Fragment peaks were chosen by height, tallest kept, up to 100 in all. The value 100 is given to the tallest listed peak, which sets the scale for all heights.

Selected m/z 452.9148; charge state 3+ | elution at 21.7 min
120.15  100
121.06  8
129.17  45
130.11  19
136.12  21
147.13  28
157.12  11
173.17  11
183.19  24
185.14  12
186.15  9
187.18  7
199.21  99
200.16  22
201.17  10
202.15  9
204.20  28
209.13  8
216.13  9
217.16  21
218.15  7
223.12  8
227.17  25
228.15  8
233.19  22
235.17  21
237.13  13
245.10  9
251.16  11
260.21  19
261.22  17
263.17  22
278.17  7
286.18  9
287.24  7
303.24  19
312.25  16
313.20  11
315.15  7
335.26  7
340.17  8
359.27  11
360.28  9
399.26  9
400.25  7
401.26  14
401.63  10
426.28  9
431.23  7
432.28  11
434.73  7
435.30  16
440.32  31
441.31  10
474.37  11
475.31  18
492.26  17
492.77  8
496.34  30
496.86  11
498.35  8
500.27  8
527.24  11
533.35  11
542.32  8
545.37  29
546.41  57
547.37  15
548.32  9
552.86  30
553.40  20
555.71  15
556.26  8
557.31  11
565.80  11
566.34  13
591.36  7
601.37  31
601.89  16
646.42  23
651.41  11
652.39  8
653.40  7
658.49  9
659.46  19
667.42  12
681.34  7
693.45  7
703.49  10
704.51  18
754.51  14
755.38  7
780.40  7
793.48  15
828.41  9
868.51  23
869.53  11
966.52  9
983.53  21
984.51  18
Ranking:
1. IIFDNSNIHVGK (99%)
Modified residues: none; Molecular formula: C61H97N17O18; Calculated monoisotopic mass: 1355.7197 Da; Matched intensity: 34%; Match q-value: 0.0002; Protein match: Peptidase C26 (Nmar_0661, A9A3C8); Species: Nitrosopumilus maritimus; Order not shown by the fragments: none
Assignments: 147.13 = y1 +K; 204.20 = y2 +G; 303.24 = y3 +V; 440.32 = y4 +H; 553.40 = y5 +I; 667.42 = y6 +N; 754.51 = y7 +S; 868.51 = y8 +N; 434.73 = y8++; 983.53 = y9 +D; 492.26 = y9++; 565.80 = y10++ +F; 227.17 = b2 +II; 129.17 = y1-H2O; 286.18 = y3-NH3; 209.13 = b2-H2O; 199.21 = a2; 120.15 = immonium F; 441.31 = y4 13C; 755.38 = y7 13C; 869.53 = y8 13C

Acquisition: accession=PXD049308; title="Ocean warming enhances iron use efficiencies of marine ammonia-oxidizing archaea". The material is from Nitrosopumilus maritimus SCM1. Conditions of this sample: strain: SCM1; material: whole cells; medium: trace metal clean medium with 1 mM ammonia. Enzymatic digestion was performed using trypsin. What were the spectra measured on? Orbitrap Fusion. Fragment m/z values are accurate only to about 0.5.